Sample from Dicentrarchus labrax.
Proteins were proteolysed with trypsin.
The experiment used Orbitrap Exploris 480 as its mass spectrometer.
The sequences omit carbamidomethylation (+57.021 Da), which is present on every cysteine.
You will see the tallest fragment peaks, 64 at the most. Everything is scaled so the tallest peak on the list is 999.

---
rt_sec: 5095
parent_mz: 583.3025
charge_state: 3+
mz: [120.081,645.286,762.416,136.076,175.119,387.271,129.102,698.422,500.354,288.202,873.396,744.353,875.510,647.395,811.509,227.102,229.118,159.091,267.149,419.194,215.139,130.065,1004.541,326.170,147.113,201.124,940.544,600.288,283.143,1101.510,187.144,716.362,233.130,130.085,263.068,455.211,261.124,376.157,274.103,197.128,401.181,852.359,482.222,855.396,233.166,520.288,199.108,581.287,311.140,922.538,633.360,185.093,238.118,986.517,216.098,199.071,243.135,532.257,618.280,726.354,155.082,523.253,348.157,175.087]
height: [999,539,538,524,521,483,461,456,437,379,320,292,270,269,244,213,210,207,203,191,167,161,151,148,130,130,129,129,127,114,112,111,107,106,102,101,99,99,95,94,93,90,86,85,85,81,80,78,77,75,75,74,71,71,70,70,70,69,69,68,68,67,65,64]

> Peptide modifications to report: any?
Yes. Modification entry: oxidation on M11.

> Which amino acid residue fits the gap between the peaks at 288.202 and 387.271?
The gap equals 99.069 and corresponds to valine (V), which has a residue mass of 99.068.

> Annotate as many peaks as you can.
175.119 y1, 288.202 y2, 387.271 y3, 500.354 y4, 647.395 y5, 762.416 y6, 875.510 y7, 1004.541 y8, 261.124 b2, 348.157 b3, 419.194 b4, 645.286 b6, 744.353 b7, 873.396 b8, 1101.510 b10, 698.422 y6-CH4SO, 940.544 y8-CH4SO, 401.181 b4-H2O, 726.354 b7-H2O, 855.396 b8-H2O, 233.130 a2, 716.362 a7, 185.093 int PS, 199.108 int PE-CO, 201.124 int EV-CO, 215.139 int EL-CO, 227.102 int PE, 229.118 int EV, 243.135 int EL, 263.068 int DM(ox), 326.170 int PEV, 455.211 int PEVE, 482.222 int PSAPE, 136.076 imm(Y)

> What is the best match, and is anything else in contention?
YPSAPEVELDM(ox)LVIR
How sure: firm

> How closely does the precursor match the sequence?
That is an error of -0.3 ppm, since the calculated m/z is 583.3027.

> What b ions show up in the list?
b2, b3, b4, b6, b7, b8 and b10.

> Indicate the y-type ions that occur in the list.
y1, y2, y3, y4, y5, y6, y7 and y8.